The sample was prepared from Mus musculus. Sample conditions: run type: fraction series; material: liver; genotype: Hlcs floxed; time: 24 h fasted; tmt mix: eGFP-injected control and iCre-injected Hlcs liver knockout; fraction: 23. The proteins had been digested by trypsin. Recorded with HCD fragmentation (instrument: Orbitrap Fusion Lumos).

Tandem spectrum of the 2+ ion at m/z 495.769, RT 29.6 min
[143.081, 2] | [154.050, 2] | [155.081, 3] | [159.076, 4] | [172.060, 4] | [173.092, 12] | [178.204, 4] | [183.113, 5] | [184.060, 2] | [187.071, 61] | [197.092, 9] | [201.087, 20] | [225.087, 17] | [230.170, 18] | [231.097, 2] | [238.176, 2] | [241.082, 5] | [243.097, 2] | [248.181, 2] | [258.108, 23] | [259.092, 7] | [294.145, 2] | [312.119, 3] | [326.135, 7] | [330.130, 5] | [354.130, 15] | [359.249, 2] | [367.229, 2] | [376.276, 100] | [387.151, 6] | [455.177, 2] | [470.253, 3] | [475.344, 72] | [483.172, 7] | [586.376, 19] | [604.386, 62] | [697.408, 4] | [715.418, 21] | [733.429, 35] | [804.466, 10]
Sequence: (+42.01)-SAEGVEK(+229.16)
ID confidence: uncertain, 45%
Not ruled out: (+42.01)-SAEGEVK(+229.16) (uncertain, 40%)
The peaks leave doubt about the order of one residue pair.
Peak annotations for the leading candidate: a2 at 173.092 | b2 at 201.087 | intact tag at 230.170 | int AEG at 258.108 | b3-H2O at 312.119 | b3 at 330.130 | y1-NH3 at 359.249 | y1 at 376.276 | b4 at 387.151 | y3-H2O at 586.376 | y3 at 604.386